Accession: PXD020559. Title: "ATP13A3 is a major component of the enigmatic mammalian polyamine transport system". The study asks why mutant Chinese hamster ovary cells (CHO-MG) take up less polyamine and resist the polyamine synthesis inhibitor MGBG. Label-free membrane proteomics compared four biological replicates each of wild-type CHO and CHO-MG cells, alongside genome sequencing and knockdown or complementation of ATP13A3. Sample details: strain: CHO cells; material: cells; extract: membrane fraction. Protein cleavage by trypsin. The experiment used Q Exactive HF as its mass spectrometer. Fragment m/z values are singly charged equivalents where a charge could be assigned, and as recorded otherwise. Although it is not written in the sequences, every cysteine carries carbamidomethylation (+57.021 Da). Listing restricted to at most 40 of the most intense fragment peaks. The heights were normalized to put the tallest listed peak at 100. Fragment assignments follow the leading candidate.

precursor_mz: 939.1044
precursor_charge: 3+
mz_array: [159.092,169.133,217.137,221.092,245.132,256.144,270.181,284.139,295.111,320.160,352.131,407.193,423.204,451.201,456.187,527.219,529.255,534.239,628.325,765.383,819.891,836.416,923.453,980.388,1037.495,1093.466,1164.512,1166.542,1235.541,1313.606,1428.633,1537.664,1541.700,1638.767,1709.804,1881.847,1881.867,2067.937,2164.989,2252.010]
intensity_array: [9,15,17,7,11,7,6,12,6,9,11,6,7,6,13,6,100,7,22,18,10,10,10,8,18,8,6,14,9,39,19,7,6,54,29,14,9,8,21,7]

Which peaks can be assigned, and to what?
Imm-W at 159.092, a2 at 217.137, int(YG) at 221.092, b2 at 245.132, int(PW-CO) at 256.144, int(PW) at 284.139, int(MY) at 295.111, int(YGV) at 320.160, int(MYG) at 352.131, int(YGVS) at 407.193, int(MYGV) at 451.201, int(PWGD) at 456.187, y4 at 529.255, y5 at 628.325, y6 at 765.383, y14^2 at 819.891, y7 at 836.416, y8 at 923.453, y9 at 1037.495, y10 at 1166.542, y11 at 1313.606, y12 at 1428.633, y14 at 1638.767, y15 at 1709.804, y17 at 1881.847, y18 at 2067.937, y19 at 2164.989, y20 at 2252.010

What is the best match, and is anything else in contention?
* IMYGVSPWGDAPIDFENSAHVPCPR, probability 99%

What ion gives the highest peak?
Assignment for m/z 529.255: y4, i.e. the last 4 residues (PCPR), charge 1+.

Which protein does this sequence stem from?
Acetyl-CoA carboxylase 1 (Acaca, A0A8C2N3F7), residues 516 to 540 (other genes whose proteins hold it: 1).